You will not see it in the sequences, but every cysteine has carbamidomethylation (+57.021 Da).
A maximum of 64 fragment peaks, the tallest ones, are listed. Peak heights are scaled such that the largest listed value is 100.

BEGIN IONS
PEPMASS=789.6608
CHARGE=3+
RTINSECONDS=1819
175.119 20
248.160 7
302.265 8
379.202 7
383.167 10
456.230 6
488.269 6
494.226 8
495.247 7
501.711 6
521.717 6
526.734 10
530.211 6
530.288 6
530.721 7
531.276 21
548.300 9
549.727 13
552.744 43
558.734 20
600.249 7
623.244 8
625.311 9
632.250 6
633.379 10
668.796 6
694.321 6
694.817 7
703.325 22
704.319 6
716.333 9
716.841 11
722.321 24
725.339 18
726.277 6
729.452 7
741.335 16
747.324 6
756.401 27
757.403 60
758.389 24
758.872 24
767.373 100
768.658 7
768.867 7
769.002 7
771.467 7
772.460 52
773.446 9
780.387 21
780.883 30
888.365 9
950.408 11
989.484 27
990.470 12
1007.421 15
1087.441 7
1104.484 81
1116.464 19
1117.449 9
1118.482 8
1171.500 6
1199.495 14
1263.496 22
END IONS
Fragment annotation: 248.160 = y2; 379.202 = y3; 494.226 = y4; 722.321 = y6; 950.408 = y9; 1007.421 = y10; 1104.484 = y11; 552.744 = y11(2+); 456.230 = b5; 741.335 = b10; 888.365 = b11; 501.711 = b13(2+); 1116.464 = b15; 558.734 = b15(2+); 1263.496 = b16; 632.250 = b16(2+); 704.319 = y6-18; 1087.441 = y11-17; 495.247 = b6-18; 521.717 = b14-17(2+); 549.727 = b15-18(2+); 1199.495 = b16-64; 623.244 = b16-18(2+); 383.167 = internal PGGGN
Peptide matches:
1. RGGGQGGGGGM[Oxidation]GGGGM[Oxidation]PGGGNPMDMTK (90%)
Monoisotopic mass: 2365.9620 Da; Precursor mass error: -0.6 ppm; Matched intensity: 36%; Backbone bonds with an ion: 12 of 26; Residues the ladder does not order: R1-Q5, G19-N21, P22-M23, T26-K27

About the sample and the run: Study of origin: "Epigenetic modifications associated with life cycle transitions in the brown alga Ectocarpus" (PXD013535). The biological source of the sample is Ectocarpus siliculosus. Recorded for this sample: strain: Ec32; material: histones from isolated nuclei; extract: acid-extracted histones, SDS-PAGE gel band, protease digest. The protease used was trypsin. Mass spectrometer Q Exactive HF-X, fragmentation HCD.